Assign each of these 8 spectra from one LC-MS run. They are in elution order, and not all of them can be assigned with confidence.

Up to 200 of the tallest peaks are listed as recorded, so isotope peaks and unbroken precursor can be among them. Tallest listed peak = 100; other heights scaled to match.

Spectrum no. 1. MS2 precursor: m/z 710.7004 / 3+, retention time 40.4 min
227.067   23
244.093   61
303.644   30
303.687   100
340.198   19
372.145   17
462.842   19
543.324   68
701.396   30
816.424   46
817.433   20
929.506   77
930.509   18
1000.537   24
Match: DQQAIDKAM(ox)IALDGTPNKGK
Match probability: 0.90
Chemical formula: C89H152N26O32S | Bond coverage: 6 of 19 | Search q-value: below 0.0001
Identified fragments: b2-NH3 at 227.067; b2 at 244.093; int. PNK at 340.198; y5 at 543.324; y7 at 701.396; y8 at 816.424; y8 13C at 817.433; y9 at 929.506; y9 13C at 930.509; y10 at 1000.537

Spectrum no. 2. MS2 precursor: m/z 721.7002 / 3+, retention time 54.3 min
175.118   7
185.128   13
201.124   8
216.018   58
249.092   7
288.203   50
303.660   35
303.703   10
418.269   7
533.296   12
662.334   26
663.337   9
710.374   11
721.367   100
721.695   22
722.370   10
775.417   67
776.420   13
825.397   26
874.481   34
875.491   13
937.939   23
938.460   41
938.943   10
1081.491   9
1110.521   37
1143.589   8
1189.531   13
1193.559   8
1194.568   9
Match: RLTDRYHSTQEMLQDLR selected as M+1
Match probability: 0.30
Other possibilities: DGRLIGYNTDGFGFFKSLR, 0.15
The fragments do not clearly separate these candidates.
Identified fragments for the leading candidate: y1 at 175.118; y2 at 288.203; prec+++ at 721.367; prec+++ 13C at 721.695; y6 at 775.417; y6 13C at 776.420; b15++ at 937.939

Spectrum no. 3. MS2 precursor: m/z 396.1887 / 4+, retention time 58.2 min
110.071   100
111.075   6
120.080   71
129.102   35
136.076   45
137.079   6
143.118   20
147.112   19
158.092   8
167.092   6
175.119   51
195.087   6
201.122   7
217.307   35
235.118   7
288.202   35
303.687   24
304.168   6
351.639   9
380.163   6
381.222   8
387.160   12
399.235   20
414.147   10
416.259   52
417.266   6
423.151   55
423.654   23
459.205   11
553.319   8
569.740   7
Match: no confident match

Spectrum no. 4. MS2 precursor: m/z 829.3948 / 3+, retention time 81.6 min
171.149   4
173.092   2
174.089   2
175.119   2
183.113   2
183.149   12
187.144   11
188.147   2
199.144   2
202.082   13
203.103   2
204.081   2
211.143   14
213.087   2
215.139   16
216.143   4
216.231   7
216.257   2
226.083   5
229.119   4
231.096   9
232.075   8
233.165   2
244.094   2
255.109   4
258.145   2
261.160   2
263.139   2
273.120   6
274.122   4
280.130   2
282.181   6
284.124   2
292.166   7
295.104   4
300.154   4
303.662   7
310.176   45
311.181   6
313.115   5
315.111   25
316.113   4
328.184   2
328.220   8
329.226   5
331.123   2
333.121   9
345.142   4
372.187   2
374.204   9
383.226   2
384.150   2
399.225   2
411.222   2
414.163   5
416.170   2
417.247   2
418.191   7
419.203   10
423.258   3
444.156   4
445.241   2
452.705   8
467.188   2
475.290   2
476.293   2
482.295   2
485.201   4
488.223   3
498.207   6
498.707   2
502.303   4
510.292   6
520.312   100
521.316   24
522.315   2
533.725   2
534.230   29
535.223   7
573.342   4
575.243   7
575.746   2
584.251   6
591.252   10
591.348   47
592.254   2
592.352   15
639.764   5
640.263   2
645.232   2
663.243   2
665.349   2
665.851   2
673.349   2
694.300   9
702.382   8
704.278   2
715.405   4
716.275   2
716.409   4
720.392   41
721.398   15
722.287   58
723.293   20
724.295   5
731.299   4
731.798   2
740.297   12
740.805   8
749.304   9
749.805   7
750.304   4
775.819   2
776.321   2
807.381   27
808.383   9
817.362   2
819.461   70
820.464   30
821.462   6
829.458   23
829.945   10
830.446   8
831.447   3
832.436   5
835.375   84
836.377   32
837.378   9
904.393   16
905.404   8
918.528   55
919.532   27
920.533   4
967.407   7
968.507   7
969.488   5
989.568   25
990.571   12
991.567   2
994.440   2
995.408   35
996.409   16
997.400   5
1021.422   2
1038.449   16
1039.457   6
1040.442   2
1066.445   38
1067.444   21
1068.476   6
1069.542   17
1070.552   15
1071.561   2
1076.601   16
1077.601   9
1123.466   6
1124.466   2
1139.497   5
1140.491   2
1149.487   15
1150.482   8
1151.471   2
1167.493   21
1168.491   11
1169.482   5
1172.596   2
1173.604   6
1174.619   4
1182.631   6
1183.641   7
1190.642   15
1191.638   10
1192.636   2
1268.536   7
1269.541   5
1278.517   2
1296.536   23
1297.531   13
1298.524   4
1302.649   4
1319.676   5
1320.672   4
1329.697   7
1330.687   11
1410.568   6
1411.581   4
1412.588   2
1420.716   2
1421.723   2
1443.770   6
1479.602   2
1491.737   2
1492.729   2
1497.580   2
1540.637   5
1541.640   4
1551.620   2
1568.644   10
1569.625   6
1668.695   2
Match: unknown

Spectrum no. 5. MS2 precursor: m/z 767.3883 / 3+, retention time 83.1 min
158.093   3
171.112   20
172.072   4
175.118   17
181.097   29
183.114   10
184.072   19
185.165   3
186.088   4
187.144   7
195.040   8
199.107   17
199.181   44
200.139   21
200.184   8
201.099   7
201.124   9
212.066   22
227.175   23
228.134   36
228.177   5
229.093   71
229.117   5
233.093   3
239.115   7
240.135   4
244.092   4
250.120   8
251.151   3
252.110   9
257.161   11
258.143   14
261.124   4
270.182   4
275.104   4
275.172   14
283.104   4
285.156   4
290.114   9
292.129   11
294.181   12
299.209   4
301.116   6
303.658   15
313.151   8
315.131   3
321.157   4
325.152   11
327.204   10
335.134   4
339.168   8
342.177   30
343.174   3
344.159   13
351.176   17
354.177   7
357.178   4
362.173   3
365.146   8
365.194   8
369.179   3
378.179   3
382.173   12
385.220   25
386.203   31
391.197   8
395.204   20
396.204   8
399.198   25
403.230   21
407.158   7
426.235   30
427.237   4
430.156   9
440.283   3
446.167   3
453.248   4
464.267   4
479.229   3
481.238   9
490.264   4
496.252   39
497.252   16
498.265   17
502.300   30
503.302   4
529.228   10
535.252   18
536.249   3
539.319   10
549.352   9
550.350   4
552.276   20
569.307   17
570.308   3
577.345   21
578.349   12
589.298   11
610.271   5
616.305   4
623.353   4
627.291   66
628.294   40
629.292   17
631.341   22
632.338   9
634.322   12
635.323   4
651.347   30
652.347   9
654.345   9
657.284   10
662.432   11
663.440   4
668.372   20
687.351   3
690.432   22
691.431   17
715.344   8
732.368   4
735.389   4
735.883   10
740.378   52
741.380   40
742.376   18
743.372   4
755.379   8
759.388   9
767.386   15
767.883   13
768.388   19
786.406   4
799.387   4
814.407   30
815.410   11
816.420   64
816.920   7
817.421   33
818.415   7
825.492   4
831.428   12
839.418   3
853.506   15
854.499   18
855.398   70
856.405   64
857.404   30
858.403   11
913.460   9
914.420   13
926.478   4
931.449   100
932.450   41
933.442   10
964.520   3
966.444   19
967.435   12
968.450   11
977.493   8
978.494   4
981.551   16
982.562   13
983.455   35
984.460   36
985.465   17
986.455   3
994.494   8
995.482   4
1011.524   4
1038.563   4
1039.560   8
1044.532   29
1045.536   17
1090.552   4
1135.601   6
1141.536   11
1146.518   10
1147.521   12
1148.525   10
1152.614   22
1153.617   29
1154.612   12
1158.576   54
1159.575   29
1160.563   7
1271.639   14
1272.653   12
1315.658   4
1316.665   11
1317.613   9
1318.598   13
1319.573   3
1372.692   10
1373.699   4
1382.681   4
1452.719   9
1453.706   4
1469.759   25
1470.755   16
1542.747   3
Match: not identified
Several fragments fit a peptide of similar m/z: LLVNHLYQGNYQDIMTGYR (3+), giving y1 at 175.118; b2 at 227.175; y3 at 395.204; b4 at 440.283; y4 at 496.252; b5 at 577.345; y5 at 627.291; b6 at 690.432; y6 at 740.378; y7 at 855.398; b8 at 981.551; y8 at 983.455; y9 at 1146.518; b10 at 1152.614

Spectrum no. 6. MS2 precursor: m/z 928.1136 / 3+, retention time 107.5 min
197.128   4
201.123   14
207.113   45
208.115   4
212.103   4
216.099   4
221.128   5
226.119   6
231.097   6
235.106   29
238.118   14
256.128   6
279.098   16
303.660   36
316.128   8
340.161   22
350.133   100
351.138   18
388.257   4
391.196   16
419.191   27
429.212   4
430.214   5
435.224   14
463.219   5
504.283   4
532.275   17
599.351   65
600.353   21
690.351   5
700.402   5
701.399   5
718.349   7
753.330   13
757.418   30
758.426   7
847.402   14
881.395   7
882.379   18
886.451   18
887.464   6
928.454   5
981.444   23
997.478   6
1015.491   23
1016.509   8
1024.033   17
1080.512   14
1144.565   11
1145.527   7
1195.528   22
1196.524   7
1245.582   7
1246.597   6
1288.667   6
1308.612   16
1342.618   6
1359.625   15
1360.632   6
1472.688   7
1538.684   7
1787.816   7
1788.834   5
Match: unidentified

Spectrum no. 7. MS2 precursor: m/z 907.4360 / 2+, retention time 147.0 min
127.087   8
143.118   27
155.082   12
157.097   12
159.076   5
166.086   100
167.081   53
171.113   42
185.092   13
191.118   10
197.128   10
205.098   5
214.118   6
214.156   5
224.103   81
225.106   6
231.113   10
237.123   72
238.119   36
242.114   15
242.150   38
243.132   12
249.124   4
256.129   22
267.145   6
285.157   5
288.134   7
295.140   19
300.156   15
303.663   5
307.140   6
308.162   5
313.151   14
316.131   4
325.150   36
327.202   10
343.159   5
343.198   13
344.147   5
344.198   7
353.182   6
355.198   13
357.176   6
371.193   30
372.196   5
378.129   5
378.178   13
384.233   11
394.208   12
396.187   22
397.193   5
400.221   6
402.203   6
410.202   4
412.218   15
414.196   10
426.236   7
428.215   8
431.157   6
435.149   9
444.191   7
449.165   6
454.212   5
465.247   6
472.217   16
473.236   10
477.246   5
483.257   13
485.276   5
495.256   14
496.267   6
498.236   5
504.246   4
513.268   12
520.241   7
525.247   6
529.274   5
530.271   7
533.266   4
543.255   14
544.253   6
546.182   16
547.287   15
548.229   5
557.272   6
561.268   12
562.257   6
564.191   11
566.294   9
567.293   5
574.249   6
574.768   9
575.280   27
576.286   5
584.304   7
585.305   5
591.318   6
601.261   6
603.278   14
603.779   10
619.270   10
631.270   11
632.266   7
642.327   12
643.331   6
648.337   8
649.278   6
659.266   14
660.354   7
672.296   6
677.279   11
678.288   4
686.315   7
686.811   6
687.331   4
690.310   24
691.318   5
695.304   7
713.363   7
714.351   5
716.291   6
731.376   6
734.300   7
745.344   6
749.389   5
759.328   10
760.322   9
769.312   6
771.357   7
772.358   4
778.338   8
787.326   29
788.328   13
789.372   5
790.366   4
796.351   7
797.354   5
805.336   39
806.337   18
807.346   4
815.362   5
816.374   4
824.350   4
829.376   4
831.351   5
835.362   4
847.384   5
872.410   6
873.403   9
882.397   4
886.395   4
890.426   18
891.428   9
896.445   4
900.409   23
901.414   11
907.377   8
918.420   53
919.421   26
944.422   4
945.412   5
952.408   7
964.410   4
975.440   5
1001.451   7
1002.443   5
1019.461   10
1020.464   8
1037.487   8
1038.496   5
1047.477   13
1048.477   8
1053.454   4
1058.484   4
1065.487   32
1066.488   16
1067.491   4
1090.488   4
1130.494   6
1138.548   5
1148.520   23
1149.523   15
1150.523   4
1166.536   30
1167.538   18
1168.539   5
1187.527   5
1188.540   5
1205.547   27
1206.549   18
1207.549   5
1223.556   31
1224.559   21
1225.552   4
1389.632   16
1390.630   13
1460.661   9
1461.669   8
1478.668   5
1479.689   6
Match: unidentified

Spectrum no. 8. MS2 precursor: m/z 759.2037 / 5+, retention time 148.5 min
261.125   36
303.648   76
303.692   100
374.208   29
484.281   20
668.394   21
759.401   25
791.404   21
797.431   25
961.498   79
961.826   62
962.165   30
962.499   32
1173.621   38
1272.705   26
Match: VAEALLAELPYILEENAKDVALAQEHGISAIMVDR
Match probability: 0.60
Identified fragments: int. LPY at 374.208; b5 at 484.281; b7 at 668.394; y7 at 791.404; b8 at 797.431; y9 at 961.498; y9 13C at 962.499

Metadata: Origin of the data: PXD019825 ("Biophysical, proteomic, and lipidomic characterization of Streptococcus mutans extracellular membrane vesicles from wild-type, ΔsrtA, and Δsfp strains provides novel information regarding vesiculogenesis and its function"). Taxon: Streptococcus mutans serotype C. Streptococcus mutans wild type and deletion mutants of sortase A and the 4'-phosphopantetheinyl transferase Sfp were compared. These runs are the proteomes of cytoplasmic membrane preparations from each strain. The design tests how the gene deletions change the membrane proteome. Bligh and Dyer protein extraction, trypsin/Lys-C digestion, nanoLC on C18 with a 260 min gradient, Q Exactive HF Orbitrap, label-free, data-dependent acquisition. Experimental condition: material: cytoplasmic membrane; medium: Terleckyj defined medium; genotype: wild type. Protein digestion was performed with trypsin. The instrument used was Q Exactive HF.